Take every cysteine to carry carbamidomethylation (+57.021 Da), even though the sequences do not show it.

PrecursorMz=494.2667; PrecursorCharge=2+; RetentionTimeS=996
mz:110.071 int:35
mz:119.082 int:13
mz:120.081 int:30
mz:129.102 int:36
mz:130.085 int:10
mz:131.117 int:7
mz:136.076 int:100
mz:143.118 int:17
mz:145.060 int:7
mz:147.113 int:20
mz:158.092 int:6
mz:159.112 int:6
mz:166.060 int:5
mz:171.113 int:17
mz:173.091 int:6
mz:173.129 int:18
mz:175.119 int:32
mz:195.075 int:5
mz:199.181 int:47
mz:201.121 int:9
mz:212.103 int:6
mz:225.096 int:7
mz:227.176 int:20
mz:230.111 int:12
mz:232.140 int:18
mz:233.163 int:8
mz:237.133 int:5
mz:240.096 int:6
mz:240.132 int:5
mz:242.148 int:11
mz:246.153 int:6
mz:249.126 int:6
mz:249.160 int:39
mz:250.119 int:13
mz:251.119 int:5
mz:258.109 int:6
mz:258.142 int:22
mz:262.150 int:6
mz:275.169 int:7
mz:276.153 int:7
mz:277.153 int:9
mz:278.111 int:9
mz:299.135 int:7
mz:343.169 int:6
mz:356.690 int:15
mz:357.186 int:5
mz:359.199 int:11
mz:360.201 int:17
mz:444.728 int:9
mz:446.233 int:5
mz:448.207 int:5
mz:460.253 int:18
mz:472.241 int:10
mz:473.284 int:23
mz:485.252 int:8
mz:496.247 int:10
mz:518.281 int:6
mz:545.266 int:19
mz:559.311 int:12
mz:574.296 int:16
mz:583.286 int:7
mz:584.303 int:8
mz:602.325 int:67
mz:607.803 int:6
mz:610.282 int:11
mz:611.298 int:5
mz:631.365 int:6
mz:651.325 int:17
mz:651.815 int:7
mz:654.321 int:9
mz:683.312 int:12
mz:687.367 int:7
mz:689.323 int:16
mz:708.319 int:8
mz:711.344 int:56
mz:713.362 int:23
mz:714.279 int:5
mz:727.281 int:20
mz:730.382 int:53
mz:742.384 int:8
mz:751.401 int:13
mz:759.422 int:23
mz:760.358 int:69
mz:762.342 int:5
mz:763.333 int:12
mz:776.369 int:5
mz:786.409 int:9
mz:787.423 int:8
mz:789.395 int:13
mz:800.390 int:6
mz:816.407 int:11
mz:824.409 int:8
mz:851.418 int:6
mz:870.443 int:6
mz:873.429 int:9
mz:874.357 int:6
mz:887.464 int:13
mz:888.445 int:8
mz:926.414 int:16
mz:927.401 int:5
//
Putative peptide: SGLQEIQGR
Certainty: very strong, 99%
Alternatives: -
Monoisotopic mass: 986.5145 Da
Share of listed intensity explained: 21%
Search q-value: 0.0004
Protein: Immunoglobulin-like and fibronectin type III domain-containing protein 1 (Igfn1, Q3KNY0)
Location: 927-935
Taxon: Mus musculus
Precursor neutral mass: 986.519 Da
Fragment ions:
175.119 → y1
232.140 → y2
360.201 → y3
473.284 → y4
602.325 → y5
730.382 → y6
145.060 → b2
258.142 → b3
158.092 → y1-NH3
343.169 → y3-NH3
713.362 → y6-NH3
356.690 → y6-H2O^2
357.186 → y6-NH3^2
240.132 → b3-H2O
611.298 → b6-NH3
485.252 → precursor-H2O^2

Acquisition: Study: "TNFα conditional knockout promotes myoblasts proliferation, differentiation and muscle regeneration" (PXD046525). Sampled organism(s): Mus musculus. The sample: material: primary myoblasts; genotype: floxed control (Tnf flox); time: 2 days differentiation; extract: nuclear protein fraction. The digestion used trypsin. Run on Orbitrap Exploris 480, fragmented with HCD.